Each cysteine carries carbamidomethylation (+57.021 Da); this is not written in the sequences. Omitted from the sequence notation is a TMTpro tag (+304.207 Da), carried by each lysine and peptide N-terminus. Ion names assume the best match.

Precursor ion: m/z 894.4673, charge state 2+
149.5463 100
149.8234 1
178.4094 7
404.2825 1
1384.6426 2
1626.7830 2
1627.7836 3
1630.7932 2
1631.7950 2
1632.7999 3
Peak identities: y(16) (1384.6426), b(1) (404.2825)
Likeliest peptide: VSSAASVYAGAGGSGSR
Estimated confidence: low, 60%
Other contenders: none
Measured neutral mass: 1786.920 Da

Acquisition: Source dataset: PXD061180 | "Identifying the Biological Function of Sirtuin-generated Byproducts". Sample species: Homo sapiens. Recorded for this sample: strain: HCT116; material: cell lysate; extract: soluble fraction after 48-58 °C heat gradient; multiplexed treatments: water control, O-acetyl-ADP-ribose, ADP-ribose, nicotinamide, NAD, AMP (1 mM each). enzyme=trypsin. MS instrument: Orbitrap Fusion Lumos | fragmentation: HCD.